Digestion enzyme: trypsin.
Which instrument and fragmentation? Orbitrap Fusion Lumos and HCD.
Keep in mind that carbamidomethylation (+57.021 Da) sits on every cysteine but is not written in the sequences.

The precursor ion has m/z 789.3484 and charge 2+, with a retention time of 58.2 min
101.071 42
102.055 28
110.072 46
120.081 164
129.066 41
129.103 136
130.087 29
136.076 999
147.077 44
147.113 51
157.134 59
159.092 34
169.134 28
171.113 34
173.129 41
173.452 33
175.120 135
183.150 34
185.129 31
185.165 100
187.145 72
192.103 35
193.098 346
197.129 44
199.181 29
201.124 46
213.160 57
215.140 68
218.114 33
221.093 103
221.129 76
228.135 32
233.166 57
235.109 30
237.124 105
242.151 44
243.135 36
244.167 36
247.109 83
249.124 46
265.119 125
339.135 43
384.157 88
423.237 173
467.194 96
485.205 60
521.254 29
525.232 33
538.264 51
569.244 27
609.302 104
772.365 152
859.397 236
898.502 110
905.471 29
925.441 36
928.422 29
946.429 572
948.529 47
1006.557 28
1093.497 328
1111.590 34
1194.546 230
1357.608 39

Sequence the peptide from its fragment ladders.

Precursor m/z = 789.3484, charge = 2+, neutral mass = 1576.682 Da.

With water plus a proton (19.018) as the starting point, the y ladder from the C-terminus reads:
y1 175.120: +156.102 = R
y3 423.237: +248.117 = possibly F + T
y4 538.264: +115.027 = D
y5 609.302: +71.038 = A
y6 772.365: +163.063 = Y
y7 859.397: +87.032 = S
y8 946.429: +87.032 = S
y9 1093.497: +147.068 = F
y10 1194.546: +101.049 = T
y11 1357.608: +163.062 = Y
MH+ exceeds the last y ion by 220.08, corresponding to possibly G + Y

Series: b; read from: N-terminus; start: a proton (1.007):
b2 221.093: +220.086 = possibly G + Y
b3 384.157: +163.064 = Y
b4 485.205: +101.048 = T

Together the steps give [gap 220.086]YTFSSYAD[gap 248.117]R, with each open stretch written as its mass.

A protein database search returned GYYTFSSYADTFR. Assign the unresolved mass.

The gap of 220.086 is GY, calculated 220.085.
The gap of 248.117 is TF, calculated 248.116.
Total: 1576.683 Da calculated, 1576.682 Da from the precursor.

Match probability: 99%
Fragment matches: 120.081 -> F immonium, 136.076 -> Y immonium, 175.120 -> y1, 193.098 -> a2, 221.093 -> b2, 221.129 -> TF-28 internal, 235.109 -> FS internal, 237.124 -> YT-28 internal, 247.109 -> YT-18 internal, 249.124 -> TF internal, 265.119 -> YT internal, 384.157 -> b3, 423.237 -> y3, 467.194 -> b4-18, 485.205 -> b4, 538.264 -> y4, 609.302 -> y5, 772.365 -> y6, 859.397 -> y7, 928.422 -> y8-18, 946.429 -> y8, 1093.497 -> y9, 1194.546 -> y10, 1357.608 -> y11